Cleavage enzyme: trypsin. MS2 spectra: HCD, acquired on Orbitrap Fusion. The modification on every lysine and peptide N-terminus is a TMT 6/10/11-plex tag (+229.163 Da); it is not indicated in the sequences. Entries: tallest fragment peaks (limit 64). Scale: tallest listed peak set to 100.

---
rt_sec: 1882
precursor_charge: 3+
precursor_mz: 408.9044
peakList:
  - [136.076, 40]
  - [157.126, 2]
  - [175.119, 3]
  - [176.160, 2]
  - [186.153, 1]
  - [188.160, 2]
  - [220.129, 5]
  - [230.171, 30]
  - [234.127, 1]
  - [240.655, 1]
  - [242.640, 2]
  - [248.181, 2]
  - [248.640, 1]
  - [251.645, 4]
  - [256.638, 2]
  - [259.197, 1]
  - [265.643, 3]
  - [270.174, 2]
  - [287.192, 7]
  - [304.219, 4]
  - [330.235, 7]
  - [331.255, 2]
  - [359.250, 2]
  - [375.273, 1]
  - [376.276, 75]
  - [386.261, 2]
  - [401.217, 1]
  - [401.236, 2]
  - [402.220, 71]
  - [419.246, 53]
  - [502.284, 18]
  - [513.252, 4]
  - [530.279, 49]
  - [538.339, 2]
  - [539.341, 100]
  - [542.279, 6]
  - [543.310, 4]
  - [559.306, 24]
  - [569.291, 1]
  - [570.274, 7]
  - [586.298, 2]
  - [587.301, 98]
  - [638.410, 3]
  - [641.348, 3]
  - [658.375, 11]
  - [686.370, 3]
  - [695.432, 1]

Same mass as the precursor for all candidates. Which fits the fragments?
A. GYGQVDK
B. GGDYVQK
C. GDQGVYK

C - GDQGVYK. Number of matched b and y ions: 2 for A, 2 for B and 10 for C.

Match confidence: almost certain, 99%
Peak labels: 136.076 -> imm. Y; 230.171 -> tag ion; 259.197 -> a1; 270.174 -> y2++; 287.192 -> b1; 359.250 -> y1-NH3; 376.276 -> y1; 402.220 -> b2; 502.284 -> a3; 513.252 -> b3-NH3; 530.279 -> b3; 539.341 -> y2; 559.306 -> a4; 569.291 -> b4-H2O; 570.274 -> b4-NH3; 587.301 -> b4; 638.410 -> y3; 658.375 -> a5; 686.370 -> b5; 695.432 -> y4